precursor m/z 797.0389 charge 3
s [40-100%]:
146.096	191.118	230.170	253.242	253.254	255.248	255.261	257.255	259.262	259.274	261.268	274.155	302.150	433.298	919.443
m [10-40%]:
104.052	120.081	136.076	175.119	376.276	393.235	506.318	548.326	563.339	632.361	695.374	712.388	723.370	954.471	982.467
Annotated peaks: 104.052 is M immonium, 136.076 is Y immonium, 175.119 is y1, 230.170 is whole tag, 393.235 is b1, 506.318 is b2, 563.339 is b3, 695.374 is a4, 723.370 is b4, 919.443 is y8, 954.471 is a6, 982.467 is b6
Rank 1: (+229.16)-YLGC(+57.02)MQMEDITASEQVER (prob. 90%)
Monoisotopic mass: 2388.0963 Da
Error: -0.6 ppm
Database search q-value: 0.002

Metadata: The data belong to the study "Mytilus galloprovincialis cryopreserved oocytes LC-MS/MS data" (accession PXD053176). The sample originates from Mytilus galloprovincialis. Sample conditions: material: oocytes; multiplexed conditions: seawater control, DMSO 1.5 M, ethylene glycol 1.5 M, each cryoprotectant with flash freezing or monitored slow freezing; fraction: 3. Digestion enzyme: trypsin. MS/MS acquired on LTQ Orbitrap Elite.